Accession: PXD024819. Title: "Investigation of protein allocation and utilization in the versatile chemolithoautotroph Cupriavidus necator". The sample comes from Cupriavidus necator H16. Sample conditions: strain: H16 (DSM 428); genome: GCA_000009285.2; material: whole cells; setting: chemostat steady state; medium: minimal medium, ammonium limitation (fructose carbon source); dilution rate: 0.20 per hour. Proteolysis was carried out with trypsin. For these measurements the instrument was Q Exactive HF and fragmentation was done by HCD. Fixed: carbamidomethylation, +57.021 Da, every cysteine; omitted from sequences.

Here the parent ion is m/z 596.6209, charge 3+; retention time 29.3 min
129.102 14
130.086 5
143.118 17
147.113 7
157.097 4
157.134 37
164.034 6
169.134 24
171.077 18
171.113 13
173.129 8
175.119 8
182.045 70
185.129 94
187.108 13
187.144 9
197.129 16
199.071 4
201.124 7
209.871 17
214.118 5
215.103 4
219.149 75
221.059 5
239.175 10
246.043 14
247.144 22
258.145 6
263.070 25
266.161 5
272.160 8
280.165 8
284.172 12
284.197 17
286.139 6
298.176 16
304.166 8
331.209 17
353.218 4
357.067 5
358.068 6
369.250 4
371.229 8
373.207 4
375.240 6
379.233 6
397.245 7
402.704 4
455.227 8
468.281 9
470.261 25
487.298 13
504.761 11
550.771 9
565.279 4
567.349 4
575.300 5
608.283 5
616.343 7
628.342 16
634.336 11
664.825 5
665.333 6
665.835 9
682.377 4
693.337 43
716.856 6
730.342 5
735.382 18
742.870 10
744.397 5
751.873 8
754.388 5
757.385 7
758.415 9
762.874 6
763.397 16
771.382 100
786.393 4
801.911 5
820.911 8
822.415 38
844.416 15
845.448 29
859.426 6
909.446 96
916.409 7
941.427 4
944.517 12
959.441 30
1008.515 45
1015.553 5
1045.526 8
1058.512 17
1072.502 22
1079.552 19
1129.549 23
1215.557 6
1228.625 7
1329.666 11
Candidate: DM[Oxidation]PVTVAVDSEGTSVHK - 0.90
Formula: C74H122N20O29S
Calculated mass: 1786.8407 Da
Intensity explained: 16%
Bonds covered: 11 of 16
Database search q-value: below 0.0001
Protein's organism: Cupriavidus necator
Precursor neutral mass: 1786.841 Da
Residues the ladder does not order: D1-M2, P3-V4, G12-V15
Identified fragments:
- 147.113: y1
- 284.172: y2
- 628.342: y6
- 757.385: y7
- 844.416: y8
- 959.441: y9
- 1058.512: y10
- 1129.549: y11
- 565.279: y11 2+
- 1228.625: y12
- 1329.666: y13
- 665.333: y13 2+
- 763.397: y15 2+
- 263.070: b2
- 730.342: b7
- 129.102: y1-H2O
- 130.086: y1-NH3
- 266.161: y2-H2O
- 941.427: y9-H2O
- 754.388: y15-H2O 2+
- 199.071: b2-CH4SO
- 665.835: y13 2+ isotope
Likely also present: IAVSSTM[Oxidation]GVGVR/2 at m/z 596.82, with y1 175.119, b2 185.129, b3 284.197, y3 331.209, b4 371.229, y5 487.298, y6 634.336, y7 735.382, y8 822.415, y9 909.446, y10 1008.515, y11 1079.552